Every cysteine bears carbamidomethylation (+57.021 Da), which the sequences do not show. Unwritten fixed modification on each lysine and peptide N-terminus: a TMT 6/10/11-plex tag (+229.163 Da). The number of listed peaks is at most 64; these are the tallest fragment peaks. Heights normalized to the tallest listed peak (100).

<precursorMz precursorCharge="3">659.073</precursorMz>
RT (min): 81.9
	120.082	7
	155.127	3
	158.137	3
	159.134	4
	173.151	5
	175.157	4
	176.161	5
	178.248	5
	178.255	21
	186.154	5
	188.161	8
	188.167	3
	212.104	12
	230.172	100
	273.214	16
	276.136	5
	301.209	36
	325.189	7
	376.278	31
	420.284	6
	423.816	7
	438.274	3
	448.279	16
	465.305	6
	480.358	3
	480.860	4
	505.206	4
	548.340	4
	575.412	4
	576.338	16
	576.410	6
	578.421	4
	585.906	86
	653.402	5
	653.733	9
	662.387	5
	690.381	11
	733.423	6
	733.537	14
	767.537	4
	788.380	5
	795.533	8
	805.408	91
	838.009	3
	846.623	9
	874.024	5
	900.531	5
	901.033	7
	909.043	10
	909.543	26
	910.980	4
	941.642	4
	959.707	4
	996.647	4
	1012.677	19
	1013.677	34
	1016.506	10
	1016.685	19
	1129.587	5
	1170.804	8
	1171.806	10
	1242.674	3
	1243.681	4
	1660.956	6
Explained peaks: 376.278 = y(1) | 733.537 = y(2) | 846.623 = y(3) | 423.816 = y(3)²⁺ | 959.707 = y(4) | 480.358 = y(4)²⁺ | 1170.804 = y(6) | 585.906 = y(6)²⁺ | 838.009 = y(10)²⁺ | 301.209 = b(1) | 448.279 = b(2) | 576.338 = b(3) | 690.381 = b(4) | 805.408 = b(5) | 1016.506 = b(7) | 1129.587 = b(8) | 1242.674 = b(9) | 788.380 = b(5)-NH3 | 273.214 = a(1) | 420.284 = a(2) | 548.340 = a(3) | 662.387 = a(4) | 653.402 = precursor-NH3³⁺ | 212.104 = internal-PN | 276.136 = internal-FQ | 325.189 = internal-PNL | 438.274 = internal-PNLL | 505.206 = internal-FQND | 795.533 = internal-PNLLK | 120.082 = immonium F | 230.172 = cleaved tag | 480.860 = y(4)²⁺ 13C | 653.733 = precursor-NH3³⁺ 13C | 1171.806 = y(6) 13C | 1243.681 = b(9) 13C
Possible peptides: {"AFQNDPNLLKK": "99%"}
Modified residues: only the fixed ones | Chemical formula: C82[13C]12H154N19[15N]3O23 | Monoisotopic mass: 1974.1871 Da | Share of listed intensity explained: 71% | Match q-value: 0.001 | From protein: O-antigen polymerase (Dhaf_4478, B8FWI1) | Precursor neutral mass: 1974.197 Da | Residues the ladder does not order: P6-N7

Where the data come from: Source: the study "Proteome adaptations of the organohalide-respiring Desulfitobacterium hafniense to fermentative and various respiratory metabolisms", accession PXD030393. Origin (species): Desulfitobacterium hafniense DCB-2. Recorded for this sample: strain: DCB-2; material: cells; extract: OFF-Gel peptide fraction; fraction: 11. Proteins were subjected to digestion with trypsin. The mass spectrometer used was Orbitrap Fusion Lumos, with HCD as the fragmentation method.